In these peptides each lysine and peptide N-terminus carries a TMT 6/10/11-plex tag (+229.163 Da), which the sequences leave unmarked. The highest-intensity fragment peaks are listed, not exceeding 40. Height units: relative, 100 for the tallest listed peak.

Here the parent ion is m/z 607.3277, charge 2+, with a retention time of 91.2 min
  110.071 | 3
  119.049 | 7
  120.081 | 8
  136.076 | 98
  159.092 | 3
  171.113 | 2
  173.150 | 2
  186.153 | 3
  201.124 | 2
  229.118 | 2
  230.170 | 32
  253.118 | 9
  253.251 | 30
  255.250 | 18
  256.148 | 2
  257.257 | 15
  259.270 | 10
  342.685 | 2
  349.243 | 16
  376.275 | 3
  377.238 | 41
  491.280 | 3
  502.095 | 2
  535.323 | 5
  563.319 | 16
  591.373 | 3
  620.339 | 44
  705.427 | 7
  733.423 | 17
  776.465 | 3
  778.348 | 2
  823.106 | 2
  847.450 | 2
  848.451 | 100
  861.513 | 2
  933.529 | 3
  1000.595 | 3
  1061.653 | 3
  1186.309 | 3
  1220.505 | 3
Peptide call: FWGIDLYA [99%]
Mods: only the fixed ones; Molecular formula: C58[13C]4H85N10[15N]O14; Calculated mass: 1212.6382 Da; Precursor error: +2.2 ppm; Bonds covered: 6 of 7; Protein: NADP-dependent D-sorbitol-6-phosphate dehydrogenase (KIW84_074173, A0A9D4VRL4); Organism: Pisum sativum; Neutral mass: 1212.641 Da
Assigned peaks: 120.081 Imm-F; 136.076 Imm-Y; 159.092 Imm-W; 171.113 internal GI; 201.124 internal ID-CO; 229.118 internal ID; 230.170 whole tag; 253.118 y2; 349.243 a1; 377.238 b1; 535.323 a2; 563.319 b2; 620.339 b3; 705.427 a4; 733.423 b4; 848.451 b5

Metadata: The origin of the sample is Lathyrus oleraceus subsp. oleraceus. Yellow pea seeds were treated with radio frequency processing and the protein isolate was analysed by TMT-labelled global proteomics. Runs are fractions of two TMT plexes; the mixed conditions are labelled within each run. Digestion of the proteins employed trypsin. MS/MS acquired on Q Exactive.